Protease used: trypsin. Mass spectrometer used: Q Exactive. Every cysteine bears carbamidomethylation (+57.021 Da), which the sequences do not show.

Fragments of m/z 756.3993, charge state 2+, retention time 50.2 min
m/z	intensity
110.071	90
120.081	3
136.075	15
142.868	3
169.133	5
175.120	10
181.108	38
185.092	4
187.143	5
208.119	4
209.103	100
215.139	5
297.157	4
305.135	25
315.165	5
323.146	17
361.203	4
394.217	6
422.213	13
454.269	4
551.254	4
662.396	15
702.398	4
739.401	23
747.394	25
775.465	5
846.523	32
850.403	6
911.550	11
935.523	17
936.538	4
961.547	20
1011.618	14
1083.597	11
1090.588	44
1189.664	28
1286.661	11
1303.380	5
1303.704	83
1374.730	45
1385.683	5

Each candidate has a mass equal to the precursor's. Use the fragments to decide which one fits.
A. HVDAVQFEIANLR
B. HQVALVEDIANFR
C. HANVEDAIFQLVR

HANVEDAIFQLVR, labeled C.

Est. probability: 99%
Assignments: 175.120 is y1+, 662.396 is y5+, 846.523 is y7+, 961.547 is y8+, 1090.588 is y9+, 1189.664 is y10+, 1303.704 is y11+, 1374.730 is y12+, 209.103 is b2+, 323.146 is b3+, 422.213 is b4+, 551.254 is b5+, 850.403 is b8+, 1286.661 is y11-NH3+, 305.135 is b3-H2O+, 181.108 is a2+, 394.217 is a4+, 747.394 is precursor-H2O++, 110.071 is Imm-H, 120.081 is Imm-F